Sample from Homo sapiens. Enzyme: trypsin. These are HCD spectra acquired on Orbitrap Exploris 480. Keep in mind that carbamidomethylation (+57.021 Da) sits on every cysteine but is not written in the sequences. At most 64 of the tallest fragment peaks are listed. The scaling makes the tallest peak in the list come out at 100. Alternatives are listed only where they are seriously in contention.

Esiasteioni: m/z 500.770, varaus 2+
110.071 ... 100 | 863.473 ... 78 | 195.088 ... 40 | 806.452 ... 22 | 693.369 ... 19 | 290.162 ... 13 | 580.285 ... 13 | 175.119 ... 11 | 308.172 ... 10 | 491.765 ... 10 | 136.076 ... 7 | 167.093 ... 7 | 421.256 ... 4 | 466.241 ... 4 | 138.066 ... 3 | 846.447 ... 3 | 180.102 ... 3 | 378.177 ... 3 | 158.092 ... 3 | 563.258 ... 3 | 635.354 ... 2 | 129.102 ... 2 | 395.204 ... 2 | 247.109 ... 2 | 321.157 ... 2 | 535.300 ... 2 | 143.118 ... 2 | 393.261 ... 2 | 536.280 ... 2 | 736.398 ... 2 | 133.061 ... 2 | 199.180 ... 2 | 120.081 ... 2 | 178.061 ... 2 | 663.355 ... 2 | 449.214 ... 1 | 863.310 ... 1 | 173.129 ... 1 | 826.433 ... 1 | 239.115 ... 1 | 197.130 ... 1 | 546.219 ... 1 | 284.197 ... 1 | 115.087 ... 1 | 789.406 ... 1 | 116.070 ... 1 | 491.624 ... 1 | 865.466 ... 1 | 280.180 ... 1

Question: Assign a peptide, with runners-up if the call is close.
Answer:
- HGLINAGYR, probability 99%

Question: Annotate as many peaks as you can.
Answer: immonium H (110.071); immonium Y (136.076); y1-NH3 (158.092); a2 (167.093); y1 (175.119); b2 (195.088); a3 (280.180); int. GLI (284.197); b3-H2O (290.162); b3 (308.172); y2-NH3 (321.157); y3-NH3 (378.177); a4 (393.261); y3 (395.204); b4 (421.256); y4-NH3 (449.214); y4 (466.241); p-H2O(2+) (491.765); b5 (535.300); y5-NH3 (563.258); y5 (580.285); b7 (663.355); y6 (693.369); y7 (806.452); y8-NH3 (846.447); y8 (863.473)

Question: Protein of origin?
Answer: Sarcosine dehydrogenase, mitochondrial (SARDH, Q9UL12), residues 758 to 766.

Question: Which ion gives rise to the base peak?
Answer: The peak at m/z 110.071 comes from immonium H, that is, the immonium ion of histidine.